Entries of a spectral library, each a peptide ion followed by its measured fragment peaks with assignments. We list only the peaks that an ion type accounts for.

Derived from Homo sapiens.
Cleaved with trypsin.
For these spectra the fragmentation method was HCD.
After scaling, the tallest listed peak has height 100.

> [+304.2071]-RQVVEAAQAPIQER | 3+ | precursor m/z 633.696
MZ: 158.092; int: 16.8; assignment: y1-NH3
MZ: 175.118; int: 100.0; assignment: y1
MZ: 305.214; int: 14.8; assignment: whole tag
MZ: 321.681; int: 10.0; assignment: y5^2
MZ: 339.202; int: 13.1; assignment: internal PIQ
MZ: 432.219; int: 10.6; assignment: y3
MZ: 458.780; int: 33.2; assignment: b5^2
MZ: 494.297; int: 20.9; assignment: b6^2
MZ: 529.816; int: 20.6; assignment: b7^2
MZ: 572.345; int: 18.7; assignment: b2-NH3
MZ: 593.846; int: 51.7; assignment: b8^2
MZ: 625.327; int: 12.3; assignment: y5-NH3
MZ: 628.020; int: 12.1; assignment: parent-NH3^3
MZ: 629.364; int: 43.1; assignment: b9^2
MZ: 642.354; int: 64.6; assignment: y5
MZ: 671.414; int: 20.2; assignment: b3-NH3
MZ: 713.391; int: 37.4; assignment: y6
MZ: 734.432; int: 10.9; assignment: b11^2
MZ: 841.449; int: 23.8; assignment: y7
MZ: 912.487; int: 24.1; assignment: y8
MZ: 916.553; int: 11.4; assignment: b5
MZ: 983.523; int: 33.3; assignment: y9
MZ: 1030.629; int: 10.9; assignment: a7
MZ: 1058.624; int: 12.6; assignment: b7
MZ: 1112.565; int: 21.4; assignment: y10
MZ: 1211.634; int: 15.0; assignment: y11
MZ: 1438.762; int: 11.4; assignment: y13
Match confidence: 99%

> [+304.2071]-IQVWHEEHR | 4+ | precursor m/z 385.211
MZ: 158.092; int: 25.0; assignment: y1-NH3
MZ: 159.091; int: 85.0; assignment: imm W
MZ: 175.118; int: 100.0; assignment: y1
MZ: 239.113; int: 8.7; assignment: internal HE-CO
MZ: 249.098; int: 7.9; assignment: internal HE-H2O
MZ: 267.108; int: 14.0; assignment: internal HE
MZ: 295.151; int: 6.7; assignment: y2-NH3
MZ: 296.150; int: 6.5; assignment: internal WH-CO
MZ: 305.213; int: 80.5; assignment: whole tag
MZ: 312.177; int: 54.1; assignment: y2
MZ: 324.145; int: 16.6; assignment: internal WH
MZ: 354.164; int: 62.8; assignment: y5^2
MZ: 378.140; int: 14.0; assignment: internal HEE-H2O
MZ: 390.302; int: 28.8; assignment: a1
MZ: 396.151; int: 9.5; assignment: internal HEE
MZ: 418.297; int: 59.2; assignment: b1
MZ: 423.211; int: 6.2; assignment: y3-H2O
MZ: 438.690; int: 19.7; assignment: y6-NH3^2
MZ: 441.219; int: 26.0; assignment: y3
MZ: 447.203; int: 20.9; assignment: y6^2
MZ: 546.355; int: 17.9; assignment: b2
MZ: 552.252; int: 33.5; assignment: y4-H2O
MZ: 570.261; int: 78.3; assignment: y4
MZ: 707.319; int: 67.1; assignment: y5
MZ: 893.399; int: 18.4; assignment: y6
Match confidence: 99%

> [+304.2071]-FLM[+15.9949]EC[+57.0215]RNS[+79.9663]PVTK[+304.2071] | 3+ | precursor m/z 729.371
MZ: 120.080; int: 5.4; assignment: imm F
MZ: 305.214; int: 15.7; assignment: whole tag
MZ: 424.286; int: 24.3; assignment: a1
MZ: 451.318; int: 22.4; assignment: y1
MZ: 452.281; int: 21.4; assignment: b1
MZ: 537.370; int: 7.9; assignment: a2
MZ: 552.366; int: 31.7; assignment: y2
MZ: 565.365; int: 16.6; assignment: b2
MZ: 624.345; int: 5.2; assignment: y8-H3PO4^2
MZ: 636.310; int: 5.6; assignment: b7^2
MZ: 648.403; int: 8.2; assignment: b3-CH4SO
MZ: 670.822; int: 75.8; assignment: b8-H3PO4^2
MZ: 696.710; int: 78.4; assignment: parent-H3PO4^3
MZ: 708.037; int: 75.2; assignment: parent-CH4SO^3
MZ: 712.401; int: 5.3; assignment: b3
MZ: 723.365; int: 11.8; assignment: parent-H2O^3
MZ: 748.486; int: 100.0; assignment: y4
MZ: 777.443; int: 10.0; assignment: b4-CH4SO
MZ: 841.443; int: 8.0; assignment: b4
Match confidence: 99%

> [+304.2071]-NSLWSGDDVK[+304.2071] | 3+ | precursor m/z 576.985
MZ: 159.091; int: 54.6; assignment: imm W
MZ: 288.082; int: 6.7; assignment: internal GDD
MZ: 305.213; int: 36.7; assignment: whole tag
MZ: 375.115; int: 9.6; assignment: internal SGDD
MZ: 419.256; int: 7.2; assignment: b1
MZ: 451.318; int: 100.0; assignment: y1
MZ: 478.293; int: 6.8; assignment: a2
MZ: 506.287; int: 37.9; assignment: b2
MZ: 550.385; int: 24.9; assignment: y2
MZ: 591.377; int: 14.6; assignment: a3
MZ: 619.372; int: 43.7; assignment: b3
MZ: 805.451; int: 13.6; assignment: b4
Match confidence: 99%